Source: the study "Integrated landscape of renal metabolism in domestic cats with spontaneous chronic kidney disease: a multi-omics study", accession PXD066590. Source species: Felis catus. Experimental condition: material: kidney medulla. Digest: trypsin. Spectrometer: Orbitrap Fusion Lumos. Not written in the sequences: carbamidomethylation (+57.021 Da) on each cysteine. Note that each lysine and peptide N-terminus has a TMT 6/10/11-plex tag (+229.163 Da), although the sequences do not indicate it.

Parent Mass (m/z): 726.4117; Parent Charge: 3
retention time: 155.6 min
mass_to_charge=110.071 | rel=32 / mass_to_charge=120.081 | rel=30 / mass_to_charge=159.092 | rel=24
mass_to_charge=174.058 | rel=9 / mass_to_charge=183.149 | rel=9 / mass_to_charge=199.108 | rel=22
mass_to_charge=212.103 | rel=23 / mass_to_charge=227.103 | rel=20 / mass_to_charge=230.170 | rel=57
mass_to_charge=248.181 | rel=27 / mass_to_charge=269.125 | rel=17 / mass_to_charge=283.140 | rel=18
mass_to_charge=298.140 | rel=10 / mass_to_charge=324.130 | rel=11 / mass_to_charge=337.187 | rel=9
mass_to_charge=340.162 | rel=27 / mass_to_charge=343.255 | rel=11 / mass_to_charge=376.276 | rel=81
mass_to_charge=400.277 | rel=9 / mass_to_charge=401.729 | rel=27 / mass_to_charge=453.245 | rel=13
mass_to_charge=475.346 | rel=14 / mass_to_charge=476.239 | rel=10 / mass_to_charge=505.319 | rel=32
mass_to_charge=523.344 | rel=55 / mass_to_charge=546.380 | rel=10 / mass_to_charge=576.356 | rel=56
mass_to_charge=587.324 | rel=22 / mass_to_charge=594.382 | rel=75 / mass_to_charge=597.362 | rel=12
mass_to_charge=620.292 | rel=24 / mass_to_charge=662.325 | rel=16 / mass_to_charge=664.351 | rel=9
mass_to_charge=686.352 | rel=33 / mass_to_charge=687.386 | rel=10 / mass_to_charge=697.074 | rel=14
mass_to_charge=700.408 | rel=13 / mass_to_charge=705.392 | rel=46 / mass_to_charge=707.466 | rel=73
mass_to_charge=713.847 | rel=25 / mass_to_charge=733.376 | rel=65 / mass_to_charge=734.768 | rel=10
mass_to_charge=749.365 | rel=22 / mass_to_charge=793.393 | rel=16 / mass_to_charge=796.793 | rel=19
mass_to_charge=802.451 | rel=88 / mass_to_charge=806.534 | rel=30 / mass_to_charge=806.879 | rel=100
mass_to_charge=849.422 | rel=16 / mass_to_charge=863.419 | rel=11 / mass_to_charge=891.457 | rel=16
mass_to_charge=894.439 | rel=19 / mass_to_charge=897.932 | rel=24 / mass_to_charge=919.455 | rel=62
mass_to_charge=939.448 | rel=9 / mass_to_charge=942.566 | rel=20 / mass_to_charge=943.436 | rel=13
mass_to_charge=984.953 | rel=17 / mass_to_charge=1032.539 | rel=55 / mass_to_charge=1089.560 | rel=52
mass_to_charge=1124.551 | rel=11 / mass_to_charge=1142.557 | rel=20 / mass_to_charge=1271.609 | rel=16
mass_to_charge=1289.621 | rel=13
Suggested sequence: MDGSIWLGPNAVLAFK
Chance of being right: 0.99
Modifications: only the fixed ones
Molecular formula: C96[13C]8H163N21[15N]2O25S
Explained intensity: 44%
Source protein: L-2-hydroxyglutarate dehydrogenase, mitochondrial (L2HGDH, A0ABI7WK43)
Residues: 325-340
Order taken from the database: M1-D2, G3-S4, P9-A11
Peak labels:
mass_to_charge=110.071 | rel=32 | assignment=unknown / mass_to_charge=120.081 | rel=30 | assignment=F immonium / mass_to_charge=159.092 | rel=24 | assignment=W immonium
mass_to_charge=174.058 | rel=9 | assignment=unknown / mass_to_charge=183.149 | rel=9 | assignment=unknown / mass_to_charge=199.108 | rel=22 | assignment=unknown
mass_to_charge=212.103 | rel=23 | assignment=unknown / mass_to_charge=227.103 | rel=20 | assignment=unknown / mass_to_charge=230.170 | rel=57 | assignment=intact tag
mass_to_charge=248.181 | rel=27 | assignment=unknown / mass_to_charge=269.125 | rel=17 | assignment=int GPN / mass_to_charge=283.140 | rel=18 | assignment=int PNA
mass_to_charge=298.140 | rel=10 | assignment=unknown / mass_to_charge=324.130 | rel=11 | assignment=unknown / mass_to_charge=337.187 | rel=9 | assignment=unknown
mass_to_charge=340.162 | rel=27 | assignment=int GPNA / mass_to_charge=343.255 | rel=11 | assignment=unknown / mass_to_charge=376.276 | rel=81 | assignment=y1
mass_to_charge=400.277 | rel=9 | assignment=unknown / mass_to_charge=401.729 | rel=27 | assignment=unknown / mass_to_charge=453.245 | rel=13 | assignment=unknown
mass_to_charge=475.346 | rel=14 | assignment=unknown / mass_to_charge=476.239 | rel=10 | assignment=b2 / mass_to_charge=505.319 | rel=32 | assignment=unknown
mass_to_charge=523.344 | rel=55 | assignment=y2 / mass_to_charge=546.380 | rel=10 | assignment=unknown / mass_to_charge=576.356 | rel=56 | assignment=unknown
mass_to_charge=587.324 | rel=22 | assignment=unknown / mass_to_charge=594.382 | rel=75 | assignment=y3 / mass_to_charge=597.362 | rel=12 | assignment=unknown
mass_to_charge=620.292 | rel=24 | assignment=b4 / mass_to_charge=662.325 | rel=16 | assignment=unknown / mass_to_charge=664.351 | rel=9 | assignment=unknown
mass_to_charge=686.352 | rel=33 | assignment=unknown / mass_to_charge=687.386 | rel=10 | assignment=unknown / mass_to_charge=697.074 | rel=14 | assignment=unknown
mass_to_charge=700.408 | rel=13 | assignment=unknown / mass_to_charge=705.392 | rel=46 | assignment=unknown / mass_to_charge=707.466 | rel=73 | assignment=y4
mass_to_charge=713.847 | rel=25 | assignment=unknown / mass_to_charge=733.376 | rel=65 | assignment=b5 / mass_to_charge=734.768 | rel=10 | assignment=unknown
mass_to_charge=749.365 | rel=22 | assignment=unknown / mass_to_charge=793.393 | rel=16 | assignment=unknown / mass_to_charge=796.793 | rel=19 | assignment=unknown
mass_to_charge=802.451 | rel=88 | assignment=unknown / mass_to_charge=806.534 | rel=30 | assignment=y5 / mass_to_charge=806.879 | rel=100 | assignment=unknown
mass_to_charge=849.422 | rel=16 | assignment=unknown / mass_to_charge=863.419 | rel=11 | assignment=unknown / mass_to_charge=891.457 | rel=16 | assignment=a6
mass_to_charge=894.439 | rel=19 | assignment=unknown / mass_to_charge=897.932 | rel=24 | assignment=unknown / mass_to_charge=919.455 | rel=62 | assignment=b6
mass_to_charge=939.448 | rel=9 | assignment=unknown / mass_to_charge=942.566 | rel=20 | assignment=unknown / mass_to_charge=943.436 | rel=13 | assignment=unknown
mass_to_charge=984.953 | rel=17 | assignment=unknown / mass_to_charge=1032.539 | rel=55 | assignment=b7 / mass_to_charge=1089.560 | rel=52 | assignment=b8
mass_to_charge=1124.551 | rel=11 | assignment=unknown / mass_to_charge=1142.557 | rel=20 | assignment=unknown / mass_to_charge=1271.609 | rel=16 | assignment=unknown
mass_to_charge=1289.621 | rel=13 | assignment=unknown
Probably mixed in: EFSAETFTFHADLCTLPEAEK [z=4] - 505.319 y2, 576.356 y3, 664.351 b4, 793.393 b5, 802.451 y5, 894.439 b6, 1142.557 b8, 1289.621 b9